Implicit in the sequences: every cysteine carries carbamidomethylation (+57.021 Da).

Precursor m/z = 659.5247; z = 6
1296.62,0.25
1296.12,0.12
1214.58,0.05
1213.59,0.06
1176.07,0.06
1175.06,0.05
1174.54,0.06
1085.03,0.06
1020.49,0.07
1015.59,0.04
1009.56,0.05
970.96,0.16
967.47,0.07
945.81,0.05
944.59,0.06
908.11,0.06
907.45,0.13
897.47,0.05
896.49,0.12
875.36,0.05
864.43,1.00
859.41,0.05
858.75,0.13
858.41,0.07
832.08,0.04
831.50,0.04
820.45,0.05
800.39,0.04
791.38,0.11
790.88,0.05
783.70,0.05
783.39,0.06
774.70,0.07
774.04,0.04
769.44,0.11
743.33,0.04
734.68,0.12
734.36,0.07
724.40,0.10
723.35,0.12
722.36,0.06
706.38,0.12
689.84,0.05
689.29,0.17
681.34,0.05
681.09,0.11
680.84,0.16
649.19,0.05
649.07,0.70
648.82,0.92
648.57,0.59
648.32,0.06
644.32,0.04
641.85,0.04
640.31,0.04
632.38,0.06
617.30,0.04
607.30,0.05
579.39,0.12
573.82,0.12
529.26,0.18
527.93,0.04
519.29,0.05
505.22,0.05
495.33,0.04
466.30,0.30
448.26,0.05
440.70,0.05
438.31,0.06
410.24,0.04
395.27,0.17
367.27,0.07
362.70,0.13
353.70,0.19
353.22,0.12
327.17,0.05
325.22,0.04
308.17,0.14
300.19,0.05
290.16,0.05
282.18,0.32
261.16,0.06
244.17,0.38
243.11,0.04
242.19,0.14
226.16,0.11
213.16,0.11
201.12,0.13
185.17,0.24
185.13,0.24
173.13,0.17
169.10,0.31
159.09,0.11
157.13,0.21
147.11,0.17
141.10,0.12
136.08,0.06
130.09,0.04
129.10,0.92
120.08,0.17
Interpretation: IAPALIAGNSLVLKPPTQGAVSCLHMVHCFHLAGFPK [99%]
Mods: only the fixed ones; Formula: C180H287N49O45S3; Precursor error: +5.2 ppm; Intensity explained: 43%; Measured neutral mass: 3951.105 Da; Stretches of unproven order: I1-A2, A7-K14, P16-Q18, G19-A20, S22-L24, M26-V27, H28-F30, G34-F35
Ion assignments: Imm-F = 120.08, y_1-H2O+ = 129.10, y_1-NH3+ = 130.09, y_1+ = 147.11, a_2+ = 157.13, b_2+ = 185.13, y_2-H2O+ = 226.16, internal AGN = 243.11, y_2+ = 244.17, b_3+ = 282.18, internal SLV = 300.19, a_4+ = 325.22, internal PTQ = 327.17, b_4+ = 353.22, internal PALI = 395.27, a_5+ = 438.31, y_4+ = 448.26, b_5+ = 466.30, y_5+ = 519.29, b_6+ = 579.39, y_10++ = 607.30, y_6+ = 632.38, y_11-NH3++ = 648.32, y_12++ = 722.36, y_19+++ = 723.35, y_7+ = 769.44, y_13++ = 790.88, y_22+++ = 832.08, y_23+++ = 864.43, y_16++ = 970.96, y_17++ = 1020.49, y_10+ = 1213.59, y_23++ = 1296.12, y_23++ 13C = 1296.62

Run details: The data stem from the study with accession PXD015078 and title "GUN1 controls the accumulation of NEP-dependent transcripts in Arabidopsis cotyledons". The specimen is from Arabidopsis thaliana. Conditions of this sample: strain: Col-0; genotype: wild type; material: seedlings (cotyledons); treatment: lincomycin; time: 6 days after sowing; extract: soluble protein fraction. The sample was digested using trypsin. The instrument used was Q Exactive.